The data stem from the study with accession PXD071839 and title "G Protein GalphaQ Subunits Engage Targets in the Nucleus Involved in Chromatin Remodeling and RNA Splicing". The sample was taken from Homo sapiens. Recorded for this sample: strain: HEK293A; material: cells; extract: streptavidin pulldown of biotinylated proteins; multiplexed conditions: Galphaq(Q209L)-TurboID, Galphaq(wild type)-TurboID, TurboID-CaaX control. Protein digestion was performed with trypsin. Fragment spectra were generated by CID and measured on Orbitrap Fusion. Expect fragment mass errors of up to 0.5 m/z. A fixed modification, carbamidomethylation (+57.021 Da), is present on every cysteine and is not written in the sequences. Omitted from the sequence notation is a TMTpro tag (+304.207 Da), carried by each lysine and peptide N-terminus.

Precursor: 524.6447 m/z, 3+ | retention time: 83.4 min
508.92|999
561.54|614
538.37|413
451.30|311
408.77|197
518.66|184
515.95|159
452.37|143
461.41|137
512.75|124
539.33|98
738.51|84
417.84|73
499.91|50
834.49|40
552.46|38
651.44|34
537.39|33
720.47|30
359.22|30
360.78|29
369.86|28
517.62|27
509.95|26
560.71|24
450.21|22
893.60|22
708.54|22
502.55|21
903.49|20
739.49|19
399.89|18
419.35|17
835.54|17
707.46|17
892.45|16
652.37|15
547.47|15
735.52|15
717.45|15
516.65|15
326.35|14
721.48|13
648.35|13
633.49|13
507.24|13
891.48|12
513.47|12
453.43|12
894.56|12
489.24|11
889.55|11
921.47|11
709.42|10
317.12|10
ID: SQQSVSLSK (almost certain, 99%)
Modified residues: only the fixed ones; Bond coverage: 4 of 8; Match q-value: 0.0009; Precursor neutral mass: 1570.912 Da; Residues whose order the peaks leave open: S1-V5
Annotated peaks:
508.92|999 b7-H2O^2+
561.54|614 b8^2+
538.37|413 y2
451.30|311 y1
408.77|197 b5-H2O^2+
518.66|184 p-H2O^3+
515.95|159 unassigned
452.37|143 unassigned
461.41|137 b6^2+
512.75|124 unassigned
539.33|98 y2 13C
738.51|84 y4
417.84|73 b5^2+
499.91|50 unassigned
834.49|40 b5
552.46|38 b8-H2O^2+
651.44|34 y3
537.39|33 unassigned
720.47|30 y4-H2O
359.22|30 b4-H2O^2+
360.78|29 y4-H2O^2+
369.86|28 y4^2+
517.62|27 unassigned
509.95|26 unassigned
560.71|24 unassigned
450.21|22 unassigned
893.60|22 unassigned
708.54|22 unassigned
502.55|21 unassigned
903.49|20 unassigned
739.49|19 y4 13C
399.89|18 unassigned
419.35|17 unassigned
835.54|17 b5 13C
707.46|17 unassigned
892.45|16 unassigned
652.37|15 y3 13C
547.47|15 unassigned
735.52|15 unassigned
717.45|15 unassigned
516.65|15 unassigned
326.35|14 unassigned
721.48|13 y4-H2O 13C
648.35|13 unassigned
633.49|13 unassigned
507.24|13 unassigned
891.48|12 unassigned
513.47|12 unassigned
453.43|12 unassigned
894.56|12 unassigned
489.24|11 unassigned
889.55|11 unassigned
921.47|11 unassigned
709.42|10 unassigned
317.12|10 unassigned